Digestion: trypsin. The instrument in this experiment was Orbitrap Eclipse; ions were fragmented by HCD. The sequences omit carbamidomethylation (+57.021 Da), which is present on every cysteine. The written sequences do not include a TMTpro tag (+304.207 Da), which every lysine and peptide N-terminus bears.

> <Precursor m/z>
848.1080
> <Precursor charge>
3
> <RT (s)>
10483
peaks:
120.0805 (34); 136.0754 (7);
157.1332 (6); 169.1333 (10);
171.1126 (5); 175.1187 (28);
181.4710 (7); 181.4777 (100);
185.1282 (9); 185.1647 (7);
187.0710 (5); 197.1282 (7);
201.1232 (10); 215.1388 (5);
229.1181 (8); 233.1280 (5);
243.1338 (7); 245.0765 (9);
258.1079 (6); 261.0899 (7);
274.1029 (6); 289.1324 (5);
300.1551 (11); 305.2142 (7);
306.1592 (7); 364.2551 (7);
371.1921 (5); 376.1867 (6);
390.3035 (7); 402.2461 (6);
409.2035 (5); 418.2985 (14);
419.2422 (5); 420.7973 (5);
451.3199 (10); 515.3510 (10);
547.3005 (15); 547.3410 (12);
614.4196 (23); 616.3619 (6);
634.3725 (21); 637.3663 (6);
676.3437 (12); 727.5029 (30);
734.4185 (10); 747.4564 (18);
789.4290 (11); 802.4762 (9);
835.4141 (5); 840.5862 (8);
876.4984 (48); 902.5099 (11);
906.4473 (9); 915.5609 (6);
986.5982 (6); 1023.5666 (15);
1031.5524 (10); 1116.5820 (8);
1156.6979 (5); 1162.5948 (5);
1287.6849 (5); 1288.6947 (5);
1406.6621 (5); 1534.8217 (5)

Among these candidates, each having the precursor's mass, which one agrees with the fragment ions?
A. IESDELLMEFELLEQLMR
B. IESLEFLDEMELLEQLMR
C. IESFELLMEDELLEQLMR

Option B.

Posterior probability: 99%
Fragment matches: 175.1187: y1, 306.1592: y2, 419.2422: y3, 547.3005: y4, 676.3437: y5, 789.4290: y6, 902.5099: y7, 1031.5524: y8, 1162.5948: y9, 1406.6621: y11, 418.2985: b1, 547.3410: b2, 634.3725: b3, 747.4564: b4, 876.4984: b5, 1023.5666: b6, 289.1324: y2-NH3, 616.3619: b3-H2O, 390.3035: a1, 371.1921: internal-LEQ, 376.1867: internal-FLD, 120.0805: F immonium, 305.2142: intact tag